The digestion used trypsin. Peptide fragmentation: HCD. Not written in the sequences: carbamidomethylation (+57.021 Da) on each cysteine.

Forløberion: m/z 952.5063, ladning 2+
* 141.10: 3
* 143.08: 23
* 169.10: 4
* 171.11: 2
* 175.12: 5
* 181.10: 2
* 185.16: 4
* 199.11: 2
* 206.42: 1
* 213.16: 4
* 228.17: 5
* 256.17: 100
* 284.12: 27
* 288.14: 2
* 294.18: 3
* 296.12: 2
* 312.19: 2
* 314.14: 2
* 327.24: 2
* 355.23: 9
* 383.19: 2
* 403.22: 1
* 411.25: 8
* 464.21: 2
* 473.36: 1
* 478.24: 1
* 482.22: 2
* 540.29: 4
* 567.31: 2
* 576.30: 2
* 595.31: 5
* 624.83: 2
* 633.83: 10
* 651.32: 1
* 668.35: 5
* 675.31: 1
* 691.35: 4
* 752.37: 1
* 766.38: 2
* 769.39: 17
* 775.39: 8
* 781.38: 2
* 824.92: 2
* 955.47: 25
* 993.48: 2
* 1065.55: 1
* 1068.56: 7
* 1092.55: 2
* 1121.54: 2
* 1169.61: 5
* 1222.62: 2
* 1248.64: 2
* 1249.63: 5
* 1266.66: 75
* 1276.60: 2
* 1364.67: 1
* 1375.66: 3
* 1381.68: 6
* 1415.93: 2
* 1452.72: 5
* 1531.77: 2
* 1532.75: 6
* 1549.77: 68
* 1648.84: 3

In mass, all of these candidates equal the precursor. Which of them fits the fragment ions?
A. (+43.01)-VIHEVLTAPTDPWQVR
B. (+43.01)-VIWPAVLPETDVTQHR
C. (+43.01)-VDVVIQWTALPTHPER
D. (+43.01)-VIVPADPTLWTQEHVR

Chosen: D ((+43.01)-VIVPADPTLWTQEHVR). A count of matched b and y ions gives 5 for A, 5 for B, 3 for C and 20 for D.

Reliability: 0.99
Marked peaks: {"int(PA-CO)": 141.10, "b1": 143.08, "int(PA)": 169.10, "int(PT-CO)": 171.11, "y1": 175.12, "int(PT-H2O)": 181.10, "int(IV-CO)": 185.16, "int(PT)": 199.11, "int(IV)": 213.16, "a2": 228.17, "b2": 256.17, "int(PAD)": 284.12, "int(WT)": 288.14, "int(PTL-H2O)": 294.18, "int(DPT-H2O)": 296.12, "int(PTL)": 312.19, "int(DPT)": 314.14, "a3": 327.24, "b3": 355.23, "int(VPAD)": 383.19, "y3": 411.25, "int(PADPT)": 482.22, "y4": 540.29, "y9-H2O 2+": 576.30, "int(PADPTL)": 595.31, "y10-H2O 2+": 624.83, "y10 2+": 633.83, "y5-NH3": 651.32, "y5": 668.35, "y11 2+": 691.35, "y6-NH3": 752.37, "y13-H2O 2+": 766.38, "y6": 769.39, "y13 2+": 775.39, "y14 2+": 824.92, "y7": 955.47, "y8": 1068.56, "y9": 1169.61, "y10-H2O": 1248.64, "y10-NH3": 1249.63, "y10": 1266.66, "y11": 1381.68, "y12": 1452.72, "y13-H2O": 1531.77, "y13-NH3": 1532.75, "y13": 1549.77, "y14": 1648.84}